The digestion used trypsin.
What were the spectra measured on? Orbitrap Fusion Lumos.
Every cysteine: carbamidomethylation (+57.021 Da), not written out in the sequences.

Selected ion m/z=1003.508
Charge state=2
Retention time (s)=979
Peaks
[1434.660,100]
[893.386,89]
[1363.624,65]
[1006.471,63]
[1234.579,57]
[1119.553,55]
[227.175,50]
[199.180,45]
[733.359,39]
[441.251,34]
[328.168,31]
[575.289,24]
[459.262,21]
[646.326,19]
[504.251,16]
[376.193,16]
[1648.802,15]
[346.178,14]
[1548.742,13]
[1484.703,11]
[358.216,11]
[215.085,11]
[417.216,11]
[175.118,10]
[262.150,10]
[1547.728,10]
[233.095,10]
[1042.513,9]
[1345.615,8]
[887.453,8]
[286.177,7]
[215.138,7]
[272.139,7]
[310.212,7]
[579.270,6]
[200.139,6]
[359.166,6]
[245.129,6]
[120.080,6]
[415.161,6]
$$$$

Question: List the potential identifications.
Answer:
  IIMTLAEDLLCSAAQNSR | 99%

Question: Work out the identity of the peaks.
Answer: 175.118 -> y1, 199.180 -> a2, 215.085 -> internal-MT-H2O, 215.138 -> internal-TL, 227.175 -> b2, 233.095 -> internal-MT, 262.150 -> y2, 286.177 -> internal-TLA, 328.168 -> internal-IMT-H2O, 346.178 -> internal-IMT, 358.216 -> b3, 359.166 -> y3-NH3, 376.193 -> y3, 417.216 -> internal-MTLA, 441.251 -> b4-H2O, 459.262 -> b4, 504.251 -> y4, 575.289 -> y5, 646.326 -> y6, 733.359 -> y7, 887.453 -> b8, 893.386 -> y8, 1006.471 -> y9, 1119.553 -> y10, 1234.579 -> y11, 1345.615 -> y12-H2O, 1363.624 -> y12, 1434.660 -> y13, 1648.802 -> y15